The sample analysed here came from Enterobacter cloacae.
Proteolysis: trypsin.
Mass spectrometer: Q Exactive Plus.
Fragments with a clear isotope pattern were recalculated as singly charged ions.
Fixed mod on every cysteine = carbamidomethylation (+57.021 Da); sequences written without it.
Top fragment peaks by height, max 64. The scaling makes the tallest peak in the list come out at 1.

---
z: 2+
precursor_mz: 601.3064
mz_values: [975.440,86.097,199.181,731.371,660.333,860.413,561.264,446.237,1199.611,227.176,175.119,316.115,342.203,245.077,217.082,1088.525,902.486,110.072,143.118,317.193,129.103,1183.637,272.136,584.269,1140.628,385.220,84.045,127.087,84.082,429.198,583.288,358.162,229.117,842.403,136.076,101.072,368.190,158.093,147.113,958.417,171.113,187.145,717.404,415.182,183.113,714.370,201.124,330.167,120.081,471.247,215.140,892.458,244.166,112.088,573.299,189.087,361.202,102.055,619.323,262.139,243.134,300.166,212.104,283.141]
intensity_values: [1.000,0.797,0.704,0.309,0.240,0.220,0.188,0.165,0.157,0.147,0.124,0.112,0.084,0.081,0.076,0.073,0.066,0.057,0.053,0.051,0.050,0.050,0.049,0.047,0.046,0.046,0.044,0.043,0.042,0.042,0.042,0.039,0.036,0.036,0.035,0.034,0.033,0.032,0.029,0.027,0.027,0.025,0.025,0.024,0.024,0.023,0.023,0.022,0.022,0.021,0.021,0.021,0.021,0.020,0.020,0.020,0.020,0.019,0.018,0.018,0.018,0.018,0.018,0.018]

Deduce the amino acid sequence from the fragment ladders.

Precursor m/z 601.3064, charge 2+, neutral mass 1200.598 Da.

y series (read from the C-terminus; start 19.018, water plus a proton):
y1 175.119: +156.101 = R
y3 317.193: +142.074 = a gap consistent with A + A
y4 446.237: +129.044 = E
y5 561.264: +115.027 = D
y6 660.333: +99.069 = V
y7 731.371: +71.038 = A
y8 860.413: +129.042 = E
y9 975.440: +115.027 = D
y10 1088.525: +113.085 = L/I
Taking the last y ion from MH+ leaves 113.08 = L/I

Reading from the N-terminal end, the b series starts at a proton (1.007):
b2 227.176: +226.169 = a gap consistent with L/I + L/I
b3 342.203: +115.027 = D
b4 471.247: +129.044 = E

Partial sequence: LLDEAVDE[142.074 Da]R. Mass does not tell L from I, so L stands for either.

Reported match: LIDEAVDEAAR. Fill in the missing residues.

142.074 Da is AA, whose residues add up to 142.074.
Peptide mass: 1200.599 Da (calculated).

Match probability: 99%
Peak assignments:
84.045: imm(E-H2O)
86.097: imm(L/I)
102.055: imm(E)
112.088: imm(R-NH3)
143.118: int AV-CO
158.093: y1-NH3+
171.113: int AV
175.119: y1+
199.181: a2+
201.124: int ID-CO
217.082: int DE-CO
227.176: b2+
229.117: int ID
245.077: int DE
300.166: y3-NH3+
316.115: int DEA
317.193: y3+
342.203: b3+
358.162: int IDE
415.182: int DEAV
429.198: int IDEA
446.237: y4+
471.247: b4+
561.264: y5+
660.333: y6+
731.371: y7+
842.403: y8-H2O+
860.413: y8+
958.417: y9-NH3+
975.440: y9+
1088.525: y10+